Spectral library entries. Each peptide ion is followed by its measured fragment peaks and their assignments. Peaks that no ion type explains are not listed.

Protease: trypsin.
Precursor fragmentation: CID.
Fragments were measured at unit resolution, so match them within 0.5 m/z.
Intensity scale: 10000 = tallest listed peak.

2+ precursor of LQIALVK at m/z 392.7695
mz 147.1 intens 201 (y(1))
mz 225.2 intens 878 (b(2)-NH3)
mz 242.2 intens 2737 (b(2))
mz 246.2 intens 166 (y(2))
mz 430.4 intens 1277 (y(4))
mz 431.4 intens 185 (y(4) 13C)
mz 543.4 intens 10000 (y(5))
mz 544.4 intens 2683 (y(5) 13C)
mz 638.5 intens 184 (b(6))
mz 654.4 intens 1270 (y(6)-NH3)
mz 655.4 intens 352 (y(6)-NH3 13C)
mz 671.5 intens 823 (y(6))
mz 672.4 intens 305 (y(6) 13C)
Certainty: 98%

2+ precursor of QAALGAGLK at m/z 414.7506
mz 129.1 intens 351 (y(1)-H2O)
mz 130.1 intens 361 (y(1)-NH3)
mz 147.1 intens 787 (y(1))
mz 182.1 intens 870 (b(2)-H2O)
mz 253.2 intens 625 (b(3)-H2O)
mz 260.4 intens 241 (y(2))
mz 271.2 intens 203 (b(3))
mz 423.4 intens 257 (b(5)-H2O)
mz 424.3 intens 723 (b(5)-NH3)
mz 445.4 intens 10000 (y(5))
mz 446.4 intens 1770 (y(5) 13C)
mz 494.3 intens 546 (b(6)-H2O)
mz 495.3 intens 719 (b(6)-NH3)
mz 496.4 intens 127 (b(6)-NH3 13C)
mz 551.3 intens 2155 (b(7)-H2O)
mz 558.3 intens 1844 (y(6))
mz 559.4 intens 487 (y(6) 13C)
mz 629.5 intens 3555 (y(7))
mz 630.5 intens 910 (y(7) 13C)
mz 664.4 intens 1305 (b(8)-H2O)
mz 700.4 intens 295 (y(8))
Certainty: 99%